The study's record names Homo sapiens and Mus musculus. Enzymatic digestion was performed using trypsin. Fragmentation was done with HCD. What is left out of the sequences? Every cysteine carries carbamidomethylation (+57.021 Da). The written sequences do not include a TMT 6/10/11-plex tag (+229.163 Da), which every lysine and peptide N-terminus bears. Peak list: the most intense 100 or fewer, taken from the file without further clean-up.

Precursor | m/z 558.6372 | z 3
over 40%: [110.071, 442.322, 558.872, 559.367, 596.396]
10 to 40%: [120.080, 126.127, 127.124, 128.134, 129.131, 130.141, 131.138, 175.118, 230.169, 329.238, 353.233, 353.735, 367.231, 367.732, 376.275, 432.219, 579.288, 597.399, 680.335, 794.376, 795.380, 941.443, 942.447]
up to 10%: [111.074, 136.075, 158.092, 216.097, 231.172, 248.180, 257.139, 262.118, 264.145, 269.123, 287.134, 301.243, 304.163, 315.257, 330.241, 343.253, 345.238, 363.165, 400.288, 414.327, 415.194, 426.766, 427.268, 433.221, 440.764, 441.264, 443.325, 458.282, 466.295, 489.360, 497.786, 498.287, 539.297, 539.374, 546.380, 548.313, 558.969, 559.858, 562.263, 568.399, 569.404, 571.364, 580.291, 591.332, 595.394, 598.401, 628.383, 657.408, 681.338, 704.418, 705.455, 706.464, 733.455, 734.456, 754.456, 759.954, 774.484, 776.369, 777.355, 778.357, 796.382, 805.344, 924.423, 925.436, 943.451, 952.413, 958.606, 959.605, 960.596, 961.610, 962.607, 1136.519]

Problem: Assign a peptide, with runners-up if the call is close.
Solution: VLPGHFNTFGAER
Match confidence: almost certain
Other candidates: none in contention

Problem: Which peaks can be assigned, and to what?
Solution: immonium H 110.071; immonium H 13C 111.074; immonium F 120.080; reporter ion 126.127; reporter ion 127.124; reporter ion 128.134; reporter ion 129.131; reporter ion 130.141; reporter ion 131.138; y1-NH3 158.092; y1 175.118; internal-NT 216.097; tag ion 230.169; tag ion 13C 231.172; internal-FN 262.118; y2-NH3 287.134; a1 301.243; y2 304.163; b1 329.238; b1 13C 330.241; internal-FNT 363.165; b5^2 367.231; b5^2 13C 367.732; a2 414.327; y4-NH3 415.194; y4 432.219; y4 13C 433.221; b6^2 440.764; b6^2 13C 441.264; b2 442.322; b2 13C 443.325; b7^2 497.786; b7^2 13C 498.287; b3 539.374; b8^2 548.313; y5-NH3 562.263; a4 568.399; a4 13C 569.404; y5 579.288; y5 13C 580.291; b4 596.396; b4 13C 597.399; b4 13C2 598.401; y6 680.335; y6 13C 681.338; a5 705.455; a5 13C 706.464; b5 733.455; b5 13C 734.456; y7-H2O 776.369; y7-NH3 777.355; y7-NH3 13C 778.357; y7 794.376; y7 13C 795.380; y7 13C2 796.382; y8-NH3 924.423; y8 941.443; y8 13C 942.447; y8 13C2 943.451

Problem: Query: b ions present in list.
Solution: b1, b2, b3, b4, b5, b6, b7 and b8.

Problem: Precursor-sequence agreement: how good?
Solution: The error is +0.6 ppm relative to the theoretical m/z of 558.6369.

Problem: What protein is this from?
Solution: Acyl-coenzyme A thioesterase MBLAC2 (MBLAC2, Q68D91, Homo sapiens), residues 227 to 239 (not unique: other genes encoding it, 1).

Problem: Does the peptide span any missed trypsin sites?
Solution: Zero.